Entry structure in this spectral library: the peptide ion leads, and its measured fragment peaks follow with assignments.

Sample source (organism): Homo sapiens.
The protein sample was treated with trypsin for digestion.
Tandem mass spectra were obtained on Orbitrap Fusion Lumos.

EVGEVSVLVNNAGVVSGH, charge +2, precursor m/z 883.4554
- Mz: 156.0764 | RelativeIntensity: 16 | ion: y1+
- Mz: 183.1121 | RelativeIntensity: 11
- Mz: 187.0708 | RelativeIntensity: 47 | ion: GE internal
- Mz: 187.1438 | RelativeIntensity: 8
- Mz: 201.1227 | RelativeIntensity: 17 | ion: a2+
- Mz: 211.1078 | RelativeIntensity: 12 | ion: b2-H2O+
- Mz: 213.0978 | RelativeIntensity: 13 | ion: y2+
- Mz: 229.1179 | RelativeIntensity: 16 | ion: b2+
- Mz: 235.1082 | RelativeIntensity: 8
- Mz: 240.1335 | RelativeIntensity: 7
- Mz: 268.1276 | RelativeIntensity: 12 | ion: b3-H2O+
- Mz: 286.1393 | RelativeIntensity: 34 | ion: b3+
- Mz: 298.1382 | RelativeIntensity: 9
- Mz: 300.1292 | RelativeIntensity: 30 | ion: y3+
- Mz: 332.1226 | RelativeIntensity: 21
- Mz: 355.1596 | RelativeIntensity: 13
- Mz: 397.1685 | RelativeIntensity: 14 | ion: b4-H2O+
- Mz: 399.1968 | RelativeIntensity: 22 | ion: y4+
- Mz: 415.1835 | RelativeIntensity: 16 | ion: b4+
- Mz: 423.1364 | RelativeIntensity: 22
- Mz: 454.2274 | RelativeIntensity: 11
- Mz: 486.2480 | RelativeIntensity: 9
- Mz: 538.2608 | RelativeIntensity: 7
- Mz: 555.2897 | RelativeIntensity: 26 | ion: y6+
- Mz: 562.2667 | RelativeIntensity: 11
- Mz: 565.2593 | RelativeIntensity: 10
- Mz: 583.2706 | RelativeIntensity: 10 | ion: b6-H2O+
- Mz: 626.3248 | RelativeIntensity: 15 | ion: y7+
- Mz: 740.3653 | RelativeIntensity: 18 | ion: y8+
- Mz: 854.4174 | RelativeIntensity: 30 | ion: y9+
- Mz: 953.4786 | RelativeIntensity: 30 | ion: y10+
- Mz: 1005.4133 | RelativeIntensity: 12
- Mz: 1066.5583 | RelativeIntensity: 43 | ion: y11+
- Mz: 1102.4675 | RelativeIntensity: 100
- Mz: 1231.4995 | RelativeIntensity: 12
- Mz: 1235.6454 | RelativeIntensity: 10 | ion: y13-NH3+
- Mz: 1252.6642 | RelativeIntensity: 29 | ion: y13+
- Mz: 1353.7725 | RelativeIntensity: 9
Reliability: 0.99

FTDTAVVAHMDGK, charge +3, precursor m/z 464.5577
- Mz: 129.1020 | RelativeIntensity: 19 | ion: y1-H2O+
- Mz: 130.0859 | RelativeIntensity: 17 | ion: y1-NH3+
- Mz: 136.0752 | RelativeIntensity: 25
- Mz: 143.1173 | RelativeIntensity: 42
- Mz: 147.1122 | RelativeIntensity: 23 | ion: y1+
- Mz: 159.0928 | RelativeIntensity: 12
- Mz: 175.1182 | RelativeIntensity: 10
- Mz: 176.1063 | RelativeIntensity: 32
- Mz: 178.1879 | RelativeIntensity: 15
- Mz: 185.0914 | RelativeIntensity: 31
- Mz: 189.0860 | RelativeIntensity: 13
- Mz: 204.1338 | RelativeIntensity: 11 | ion: y2+
- Mz: 217.0812 | RelativeIntensity: 13
- Mz: 221.1277 | RelativeIntensity: 24 | ion: a2+
- Mz: 246.1806 | RelativeIntensity: 33
- Mz: 248.4014 | RelativeIntensity: 10
- Mz: 256.1647 | RelativeIntensity: 11
- Mz: 266.1237 | RelativeIntensity: 13
- Mz: 270.1074 | RelativeIntensity: 14
- Mz: 272.1243 | RelativeIntensity: 10
- Mz: 284.1609 | RelativeIntensity: 23
- Mz: 446.2620 | RelativeIntensity: 13
- Mz: 505.2567 | RelativeIntensity: 17
- Mz: 517.2981 | RelativeIntensity: 53
- Mz: 563.2763 | RelativeIntensity: 11 | ion: y11-H2O++
- Mz: 587.2697 | RelativeIntensity: 14 | ion: y5+
- Mz: 627.3431 | RelativeIntensity: 19
- Mz: 628.3296 | RelativeIntensity: 42
- Mz: 645.3565 | RelativeIntensity: 100
- Mz: 652.3214 | RelativeIntensity: 21
- Mz: 653.3044 | RelativeIntensity: 13
- Mz: 658.3008 | RelativeIntensity: 15 | ion: y6+
- Mz: 667.3388 | RelativeIntensity: 20
- Mz: 744.4208 | RelativeIntensity: 27
- Mz: 757.3620 | RelativeIntensity: 34 | ion: y7+
- Mz: 758.3801 | RelativeIntensity: 18
- Mz: 815.4661 | RelativeIntensity: 15
- Mz: 856.4308 | RelativeIntensity: 18 | ion: y8+
- Mz: 927.4635 | RelativeIntensity: 16 | ion: y9+
- Mz: 1028.5085 | RelativeIntensity: 12 | ion: y10+
Reliability: 0.99

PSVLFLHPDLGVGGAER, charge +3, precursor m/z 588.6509
- Mz: 157.0960 | RelativeIntensity: 16 | ion: a2+
- Mz: 167.0803 | RelativeIntensity: 10 | ion: b2-H2O+
- Mz: 171.1116 | RelativeIntensity: 6 | ion: LG internal
- Mz: 175.1178 | RelativeIntensity: 8 | ion: y1+
- Mz: 185.0909 | RelativeIntensity: 23 | ion: b2+
- Mz: 213.0857 | RelativeIntensity: 11 | ion: PD internal
- Mz: 251.1485 | RelativeIntensity: 6 | ion: LH internal
- Mz: 266.1489 | RelativeIntensity: 10 | ion: b3-H2O+
- Mz: 284.1595 | RelativeIntensity: 11 | ion: b3+
- Mz: 300.1901 | RelativeIntensity: 6 | ion: SVL internal
- Mz: 343.6770 | RelativeIntensity: 7
- Mz: 398.2191 | RelativeIntensity: 7 | ion: FLH internal
- Mz: 446.7419 | RelativeIntensity: 49
- Mz: 474.2653 | RelativeIntensity: 7
- Mz: 485.7500 | RelativeIntensity: 10 | ion: y10++
- Mz: 489.2404 | RelativeIntensity: 18 | ion: y5+
- Mz: 510.2914 | RelativeIntensity: 6
- Mz: 511.2999 | RelativeIntensity: 7 | ion: LFLH internal
- Mz: 544.3117 | RelativeIntensity: 6 | ion: b5+
- Mz: 545.2787 | RelativeIntensity: 6 | ion: y11-H2O++
- Mz: 554.2805 | RelativeIntensity: 17 | ion: y11++
- Mz: 610.3671 | RelativeIntensity: 6
- Mz: 645.3320 | RelativeIntensity: 19 | ion: y7+
- Mz: 680.3975 | RelativeIntensity: 12
- Mz: 684.3576 | RelativeIntensity: 9 | ion: y13++
- Mz: 684.8589 | RelativeIntensity: 10 | ion: y13++ 13C
- Mz: 686.3467 | RelativeIntensity: 21
- Mz: 697.4037 | RelativeIntensity: 6
- Mz: 740.8984 | RelativeIntensity: 21 | ion: y14++
- Mz: 746.3740 | RelativeIntensity: 5
- Mz: 758.4152 | RelativeIntensity: 21 | ion: y8+
- Mz: 790.4330 | RelativeIntensity: 16 | ion: y15++
- Mz: 795.4278 | RelativeIntensity: 14
- Mz: 801.3787 | RelativeIntensity: 7
- Mz: 833.9496 | RelativeIntensity: 31 | ion: y16++
- Mz: 873.4432 | RelativeIntensity: 11 | ion: y9+
- Mz: 892.4775 | RelativeIntensity: 88
- Mz: 970.4947 | RelativeIntensity: 100 | ion: y10+
- Mz: 1107.5553 | RelativeIntensity: 21 | ion: y11+
- Mz: 1220.6426 | RelativeIntensity: 6 | ion: y12+
Reliability: 0.99